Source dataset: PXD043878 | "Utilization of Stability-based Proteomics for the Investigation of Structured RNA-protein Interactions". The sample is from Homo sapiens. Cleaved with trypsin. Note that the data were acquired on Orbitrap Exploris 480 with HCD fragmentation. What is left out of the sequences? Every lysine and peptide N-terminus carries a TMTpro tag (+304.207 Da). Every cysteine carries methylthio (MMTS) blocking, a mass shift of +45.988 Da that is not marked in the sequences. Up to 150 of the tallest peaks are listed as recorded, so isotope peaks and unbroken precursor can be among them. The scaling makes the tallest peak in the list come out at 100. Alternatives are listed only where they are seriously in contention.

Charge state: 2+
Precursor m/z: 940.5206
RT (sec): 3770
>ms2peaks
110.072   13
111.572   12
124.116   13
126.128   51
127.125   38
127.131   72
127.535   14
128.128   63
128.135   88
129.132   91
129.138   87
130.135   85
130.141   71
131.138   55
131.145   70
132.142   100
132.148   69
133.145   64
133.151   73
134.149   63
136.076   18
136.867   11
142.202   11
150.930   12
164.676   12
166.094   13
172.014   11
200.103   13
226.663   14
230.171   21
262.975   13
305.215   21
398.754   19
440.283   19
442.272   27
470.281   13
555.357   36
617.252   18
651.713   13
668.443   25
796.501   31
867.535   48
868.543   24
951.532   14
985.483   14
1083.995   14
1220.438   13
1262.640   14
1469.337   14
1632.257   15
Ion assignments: {"110.072": "Imm-H", "126.128": "tag reporter", "127.125": "tag reporter", "127.131": "tag reporter", "128.128": "tag reporter", "128.135": "tag reporter", "129.132": "tag reporter", "129.138": "tag reporter", "130.135": "tag reporter", "130.141": "tag reporter", "131.138": "tag reporter", "131.145": "tag reporter", "132.142": "tag reporter", "132.148": "tag reporter", "133.145": "tag reporter", "133.151": "tag reporter", "134.149": "tag reporter", "305.215": "tag ion", "442.272": "b1", "555.357": "b2", "668.443": "b3", "796.501": "b4", "867.535": "b5", "868.543": "b5 13C"}
Shortlist:
#1 HLLQAPLDDAQEIL	0.75